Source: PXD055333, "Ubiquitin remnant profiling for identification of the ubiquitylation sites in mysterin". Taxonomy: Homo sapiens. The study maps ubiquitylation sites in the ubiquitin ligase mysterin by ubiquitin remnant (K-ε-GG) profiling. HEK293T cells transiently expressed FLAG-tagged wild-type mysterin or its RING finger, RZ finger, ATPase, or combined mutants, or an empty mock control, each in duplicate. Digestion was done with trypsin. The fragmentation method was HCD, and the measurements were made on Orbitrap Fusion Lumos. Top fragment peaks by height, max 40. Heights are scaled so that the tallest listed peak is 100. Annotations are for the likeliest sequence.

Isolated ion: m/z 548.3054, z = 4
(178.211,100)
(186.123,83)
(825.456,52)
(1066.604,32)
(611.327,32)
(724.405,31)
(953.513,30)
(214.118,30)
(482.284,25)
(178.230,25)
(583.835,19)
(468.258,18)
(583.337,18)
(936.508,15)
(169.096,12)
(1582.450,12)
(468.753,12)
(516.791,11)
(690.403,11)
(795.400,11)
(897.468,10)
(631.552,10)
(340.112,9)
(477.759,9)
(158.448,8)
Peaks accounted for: y4 (482.284); y5 (611.327); y6 (724.405); y7 (825.456); y8 (953.513); y9 (1066.604); y10^2+ (583.337); b2 (214.118); y8-H2O^2+ (468.258); y8-NH3^2+ (468.753); b6-NH3 (795.400); a2 (186.123); y10^2+ isotope (583.835)
Assignment: NVQDIK[GG]NVVLQTLEGHLR, probability 0.90
Mods: a diglycine remnant of ubiquitin on K6 | Formula: C94H160N30O30 | Calculated monoisotopic mass: 2189.1917 Da | Precursor mass error: +0.4 ppm | Intensity explained: 63% | Backbone bonds with an ion: 8 of 17 | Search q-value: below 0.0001 | From protein: Flotillin-2 (FLOT2, Q14254) | Position in protein: 95-112 | Species: Homo sapiens | Neutral mass: 2189.192 Da | Order not fixed by the main ion series: N1-V2, Q3-V8, G15-R18